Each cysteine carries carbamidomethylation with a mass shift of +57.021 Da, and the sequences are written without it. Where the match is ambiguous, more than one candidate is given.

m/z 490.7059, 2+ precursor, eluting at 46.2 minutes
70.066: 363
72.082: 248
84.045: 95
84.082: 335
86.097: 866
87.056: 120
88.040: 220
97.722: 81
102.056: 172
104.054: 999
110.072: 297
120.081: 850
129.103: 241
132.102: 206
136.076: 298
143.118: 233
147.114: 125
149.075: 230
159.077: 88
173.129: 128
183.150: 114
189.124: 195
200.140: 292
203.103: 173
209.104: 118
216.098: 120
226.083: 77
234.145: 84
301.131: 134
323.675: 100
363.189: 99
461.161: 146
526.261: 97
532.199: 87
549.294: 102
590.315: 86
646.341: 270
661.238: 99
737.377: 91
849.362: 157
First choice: MCYHAEGI
Match confidence: likely, 65%
Close rivals: nothing close
Annotation:
70.066: 363 (?)
72.082: 248 (?)
84.045: 95 (E-18 immonium)
84.082: 335 (?)
86.097: 866 (L/I immonium)
87.056: 120 (?)
88.040: 220 (?)
97.722: 81 (?)
102.056: 172 (E immonium)
104.054: 999 (M immonium)
110.072: 297 (H immonium)
120.081: 850 (?)
129.103: 241 (?)
132.102: 206 (y1)
136.076: 298 (Y immonium)
143.118: 233 (?)
147.114: 125 (?)
149.075: 230 (?)
159.077: 88 (?)
173.129: 128 (?)
183.150: 114 (?)
189.124: 195 (y2)
200.140: 292 (?)
203.103: 173 (?)
209.104: 118 (?)
216.098: 120 (?)
226.083: 77 (?)
234.145: 84 (?)
301.131: 134 (?)
323.675: 100 (?)
363.189: 99 (?)
461.161: 146 (internal CYH)
526.261: 97 (y5)
532.199: 87 (internal CYHA)
549.294: 102 (?)
590.315: 86 (?)
646.341: 270 (?)
661.238: 99 (?)
737.377: 91 (?)
849.362: 157 (y7)

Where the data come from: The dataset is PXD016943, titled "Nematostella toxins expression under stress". Species of origin: Nematostella vectensis. Recorded for this sample: material: whole polyps (3 females pooled); strain: North Carolina population; treatment: control (20 °C, normal conditions). Protein cleavage by trypsin. Mass spectrometer Q Exactive, fragmentation HCD.